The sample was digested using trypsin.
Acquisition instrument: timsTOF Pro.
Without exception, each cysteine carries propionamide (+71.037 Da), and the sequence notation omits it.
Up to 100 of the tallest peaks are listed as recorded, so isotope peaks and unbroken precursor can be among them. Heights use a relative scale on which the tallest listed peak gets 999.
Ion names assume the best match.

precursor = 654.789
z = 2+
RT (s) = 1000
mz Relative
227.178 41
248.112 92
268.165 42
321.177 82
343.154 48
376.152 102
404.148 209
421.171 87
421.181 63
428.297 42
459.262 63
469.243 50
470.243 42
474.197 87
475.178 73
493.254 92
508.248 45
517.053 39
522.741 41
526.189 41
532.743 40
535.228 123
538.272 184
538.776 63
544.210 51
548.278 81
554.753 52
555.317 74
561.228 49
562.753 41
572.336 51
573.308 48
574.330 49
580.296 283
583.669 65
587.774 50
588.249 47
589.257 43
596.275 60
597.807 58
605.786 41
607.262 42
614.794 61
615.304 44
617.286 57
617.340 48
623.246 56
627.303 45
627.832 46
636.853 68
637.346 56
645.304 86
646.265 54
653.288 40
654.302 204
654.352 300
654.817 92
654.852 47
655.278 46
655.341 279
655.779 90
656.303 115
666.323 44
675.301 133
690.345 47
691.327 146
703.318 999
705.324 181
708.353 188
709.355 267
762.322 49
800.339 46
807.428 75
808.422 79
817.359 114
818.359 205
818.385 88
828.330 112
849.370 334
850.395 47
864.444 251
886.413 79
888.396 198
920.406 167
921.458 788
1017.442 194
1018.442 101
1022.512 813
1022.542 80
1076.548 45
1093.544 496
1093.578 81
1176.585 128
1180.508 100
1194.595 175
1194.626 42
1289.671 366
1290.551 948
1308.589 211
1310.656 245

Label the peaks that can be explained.
343.154 y6-H2O++; 404.148 b3-NH3+; 421.171 b3+; 474.197 b4-H2O+; 475.178 b4-NH3+; 535.228 y4+; 646.265 precursor-NH3++; 703.318 y6+; 800.339 y7-NH3+; 817.359 y7+; 888.396 y8+; 1017.442 y9+; 1018.442 y9+ iso1; 1180.508 y10+

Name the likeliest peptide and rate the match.
1. QYEANPACEGR [0.99]

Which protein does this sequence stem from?
Ras-specific guanine nucleotide-releasing factor 2 (RASGRF2, O14827), residues 365 to 375.

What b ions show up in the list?
b3.